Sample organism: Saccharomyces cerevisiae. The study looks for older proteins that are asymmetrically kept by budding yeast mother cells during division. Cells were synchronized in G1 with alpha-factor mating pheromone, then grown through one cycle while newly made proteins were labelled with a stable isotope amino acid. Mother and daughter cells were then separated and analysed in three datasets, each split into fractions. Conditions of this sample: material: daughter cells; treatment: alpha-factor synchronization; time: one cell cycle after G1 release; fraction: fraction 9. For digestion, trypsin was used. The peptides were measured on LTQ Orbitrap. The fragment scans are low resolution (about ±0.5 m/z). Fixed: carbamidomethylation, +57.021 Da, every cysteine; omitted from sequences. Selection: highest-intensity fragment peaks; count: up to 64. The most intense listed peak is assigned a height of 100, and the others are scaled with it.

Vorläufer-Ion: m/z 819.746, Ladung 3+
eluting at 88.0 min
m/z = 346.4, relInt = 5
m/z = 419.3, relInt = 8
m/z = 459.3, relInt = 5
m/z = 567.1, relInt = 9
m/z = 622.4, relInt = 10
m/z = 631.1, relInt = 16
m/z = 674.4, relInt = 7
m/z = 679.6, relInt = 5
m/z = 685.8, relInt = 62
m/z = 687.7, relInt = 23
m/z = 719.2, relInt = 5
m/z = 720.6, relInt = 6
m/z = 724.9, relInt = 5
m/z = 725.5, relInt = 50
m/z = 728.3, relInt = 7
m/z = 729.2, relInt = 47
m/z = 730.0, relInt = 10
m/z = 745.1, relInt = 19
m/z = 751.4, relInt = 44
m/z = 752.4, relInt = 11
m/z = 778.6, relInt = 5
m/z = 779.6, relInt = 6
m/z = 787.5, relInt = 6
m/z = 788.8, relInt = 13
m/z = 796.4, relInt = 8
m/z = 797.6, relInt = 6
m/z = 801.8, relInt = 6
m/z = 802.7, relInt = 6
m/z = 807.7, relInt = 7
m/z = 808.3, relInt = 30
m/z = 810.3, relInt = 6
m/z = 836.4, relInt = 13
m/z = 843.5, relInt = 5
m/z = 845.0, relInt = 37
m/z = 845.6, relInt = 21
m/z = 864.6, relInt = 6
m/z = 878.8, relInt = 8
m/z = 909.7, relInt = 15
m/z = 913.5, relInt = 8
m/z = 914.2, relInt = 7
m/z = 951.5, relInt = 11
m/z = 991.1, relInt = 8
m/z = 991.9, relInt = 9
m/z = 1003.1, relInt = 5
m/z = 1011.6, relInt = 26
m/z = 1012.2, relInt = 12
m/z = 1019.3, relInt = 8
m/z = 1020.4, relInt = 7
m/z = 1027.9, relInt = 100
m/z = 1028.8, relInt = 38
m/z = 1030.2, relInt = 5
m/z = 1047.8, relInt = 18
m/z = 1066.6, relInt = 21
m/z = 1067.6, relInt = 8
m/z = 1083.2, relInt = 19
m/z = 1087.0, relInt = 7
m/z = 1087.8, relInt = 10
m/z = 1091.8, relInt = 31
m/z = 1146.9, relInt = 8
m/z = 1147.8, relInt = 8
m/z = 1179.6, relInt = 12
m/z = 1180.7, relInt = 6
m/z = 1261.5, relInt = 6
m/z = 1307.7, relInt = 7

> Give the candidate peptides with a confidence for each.
QFCPVHPGNIQIDSIEYIAQK (very strong)

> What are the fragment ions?
ion	m/z
y(3)	346.4
y(4)	459.3
y(5)	622.4
y(6)	751.4
y(7)	864.6
y(8)	951.5
y(9)	1066.6
y(10)	1179.6
y(11)	1307.7
y(14)++	796.4
y(15)++	845.0
y(16)++	913.5
y(18)++	1011.6
y(19)++	1091.8
b(11)-H2O++	631.1
b(13)-H2O++	745.1
b(18)-H2O++	1047.8
b(14)-H2O++ or b(14)-NH3++	788.8
y(15)-NH3++ or y(15)-H2O++	836.4
b(19)-H2O++ or y(19)-NH3++	1083.2
y(6) M+1	752.4
y(9) M+1	1067.6
y(10) M+1	1180.7